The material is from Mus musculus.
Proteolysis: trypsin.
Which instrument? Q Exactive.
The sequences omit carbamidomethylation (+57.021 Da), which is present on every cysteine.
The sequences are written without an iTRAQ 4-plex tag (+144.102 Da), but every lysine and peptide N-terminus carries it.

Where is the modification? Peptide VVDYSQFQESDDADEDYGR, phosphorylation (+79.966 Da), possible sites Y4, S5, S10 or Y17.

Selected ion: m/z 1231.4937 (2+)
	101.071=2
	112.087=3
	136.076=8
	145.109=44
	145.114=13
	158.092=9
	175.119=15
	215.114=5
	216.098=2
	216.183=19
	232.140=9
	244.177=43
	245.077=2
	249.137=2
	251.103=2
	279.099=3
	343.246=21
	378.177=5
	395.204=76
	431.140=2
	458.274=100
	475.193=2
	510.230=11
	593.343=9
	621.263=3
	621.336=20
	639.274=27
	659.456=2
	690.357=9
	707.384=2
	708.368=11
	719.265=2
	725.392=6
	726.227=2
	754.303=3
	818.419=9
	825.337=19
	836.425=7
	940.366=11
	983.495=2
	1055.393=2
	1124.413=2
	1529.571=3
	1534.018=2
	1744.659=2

The answer is S10, corresponding to VVDYSQFQES[Phospho]DDADEDYGR. For b5 at 708.368, b6 at 836.425 and b7 at 983.495, S10 gives a match and placement on S5 gives none. The evidence from b4 at 621.336, b5 at 708.368 and b6 at 836.425 fits S10 and not Y4. y3 at 395.204, y5 at 639.274 and y7 at 825.337 will fit S10 but will not fit Y17.

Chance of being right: 0.99
Fragment ions: y1 = 175.119, y2 = 232.140, y3 = 395.204, y4 = 510.230, y5 = 639.274, y6 = 754.303, y7 = 825.337, y8 = 940.366, y9 = 1055.393, b1 = 244.177, b2 = 343.246, b3 = 458.274, b4 = 621.336, b5 = 708.368, b6 = 836.425, b7 = 983.495, y1-NH3 = 158.092, y2-NH3 = 215.114, y3-NH3 = 378.177, y5-H2O = 621.263, y10-H3PO4 = 1124.413, b5-H2O = 690.357, b6-H2O = 818.419, a1 = 216.183, a4 = 593.343, internal-SQ = 216.098, internal-DE = 245.077, internal-YS = 251.103, internal-DY = 279.099, internal-DADE = 431.140, imm(Q) = 101.071, imm(R-NH3) = 112.087, imm(Y) = 136.076, tag ion = 145.109